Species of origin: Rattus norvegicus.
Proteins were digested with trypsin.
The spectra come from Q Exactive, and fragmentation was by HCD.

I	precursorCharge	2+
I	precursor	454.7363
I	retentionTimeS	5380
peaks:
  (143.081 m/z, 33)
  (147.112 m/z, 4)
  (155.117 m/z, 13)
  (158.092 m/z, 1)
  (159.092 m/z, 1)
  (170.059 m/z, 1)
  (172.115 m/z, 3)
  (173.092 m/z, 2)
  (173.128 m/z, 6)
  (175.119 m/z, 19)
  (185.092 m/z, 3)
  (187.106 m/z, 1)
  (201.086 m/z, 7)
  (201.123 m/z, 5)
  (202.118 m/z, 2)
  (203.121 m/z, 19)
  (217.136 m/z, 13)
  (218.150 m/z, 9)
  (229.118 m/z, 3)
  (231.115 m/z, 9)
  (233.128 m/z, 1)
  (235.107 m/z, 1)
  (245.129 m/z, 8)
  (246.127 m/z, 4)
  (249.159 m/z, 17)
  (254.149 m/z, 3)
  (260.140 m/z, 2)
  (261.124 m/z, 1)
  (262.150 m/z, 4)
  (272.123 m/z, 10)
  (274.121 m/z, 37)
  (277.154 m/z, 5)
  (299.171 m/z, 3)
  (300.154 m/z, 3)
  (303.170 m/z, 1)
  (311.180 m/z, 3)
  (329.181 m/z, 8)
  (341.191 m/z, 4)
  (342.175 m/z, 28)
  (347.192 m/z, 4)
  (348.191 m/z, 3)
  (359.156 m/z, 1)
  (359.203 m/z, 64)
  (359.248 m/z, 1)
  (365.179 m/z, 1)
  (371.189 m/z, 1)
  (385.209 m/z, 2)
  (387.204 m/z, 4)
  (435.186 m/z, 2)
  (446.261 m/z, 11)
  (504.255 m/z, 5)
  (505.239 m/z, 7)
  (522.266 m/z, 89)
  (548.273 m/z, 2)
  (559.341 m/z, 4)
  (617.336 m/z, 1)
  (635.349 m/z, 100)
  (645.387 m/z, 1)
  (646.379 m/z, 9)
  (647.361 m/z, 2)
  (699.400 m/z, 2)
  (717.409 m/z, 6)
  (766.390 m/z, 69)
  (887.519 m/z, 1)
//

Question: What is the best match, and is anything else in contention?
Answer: [Carbamyl]-VMLYPSR - probable

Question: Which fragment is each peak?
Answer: 143.08 b1, 158.09 y1-NH3, 175.12 y1, 185.09 int PS, 233.13 int YP-CO, 246.13 a2, 249.16 int LY-CO, 261.12 int YP, 262.15 y2, 274.12 b2, 277.15 int LY, 341.19 y3-H2O, 342.18 y3-NH3, 359.20 y3, 387.20 b3, 504.26 y4-H2O, 505.24 y4-NH3, 522.27 y4, 617.34 y5-H2O, 635.35 y5, 766.39 y6

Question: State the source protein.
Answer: Large ribosomal subunit protein eL33 (Rpl35a, P04646), residues 103 to 109 (shared; other genes: 9).

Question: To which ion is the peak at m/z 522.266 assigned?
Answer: You are looking at y4 at m/z 522.266, which corresponds to the last 4 residues (YPSR), charge 1+.

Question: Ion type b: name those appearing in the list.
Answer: b1, b2 and b3.

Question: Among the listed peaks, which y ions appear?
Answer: y1, y2, y3, y4, y5 and y6.